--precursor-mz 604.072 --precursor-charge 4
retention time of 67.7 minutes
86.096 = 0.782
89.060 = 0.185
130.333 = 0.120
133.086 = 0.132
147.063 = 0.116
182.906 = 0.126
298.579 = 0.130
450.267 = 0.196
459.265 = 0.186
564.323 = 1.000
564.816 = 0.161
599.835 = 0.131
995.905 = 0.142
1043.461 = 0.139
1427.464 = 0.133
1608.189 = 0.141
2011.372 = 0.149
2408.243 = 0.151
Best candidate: (+144.10)-RTPMGIVLDALEQQEEGINR
Confidence: possible, 60%
Also possible: something unlisted - possible, 40%
Precursor neutral mass: 2412.259 Da
Assignments:
* 86.096 = imm L/I
* 450.267 = b7++
* 459.265 = y4
* 564.323 = b9++
* 599.835 = b10++

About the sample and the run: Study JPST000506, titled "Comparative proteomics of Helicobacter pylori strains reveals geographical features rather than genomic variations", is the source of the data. For digestion, trypsin was used.